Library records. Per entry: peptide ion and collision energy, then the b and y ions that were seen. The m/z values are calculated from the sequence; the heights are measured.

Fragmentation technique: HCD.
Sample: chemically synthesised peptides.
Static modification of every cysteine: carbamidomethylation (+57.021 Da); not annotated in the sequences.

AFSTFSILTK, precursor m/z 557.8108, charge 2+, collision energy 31
147.1128 7 y1
219.1128 33 b2
248.1605 11 y2
306.1448 5 b3
354.7182 2 y6++
361.2445 15 y3
405.2420 1 y7++
448.7580 1 y8++
474.3286 5 y4
561.3607 19 y5
708.4291 29 y6
809.4767 24 y7
896.5088 100 y8
1043.5771 2 y9

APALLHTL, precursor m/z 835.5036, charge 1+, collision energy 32
169.0972 14 b2
240.1343 28 b3
353.2183 55 b4
370.2085 100 y3
466.3024 38 b5
483.2926 16 y4
596.3766 12 y5
603.3613 70 b6
667.4138 7 y6
704.4090 32 b7
764.4665 9 y7

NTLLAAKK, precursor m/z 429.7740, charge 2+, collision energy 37
147.1128 56 y1
216.0979 78 b2
265.6867 7 y5++
275.2078 77 y2
329.1819 17 b3
346.2449 51 y3
417.2820 90 y4
530.3661 100 y5
643.4501 59 y6
744.4978 14 y7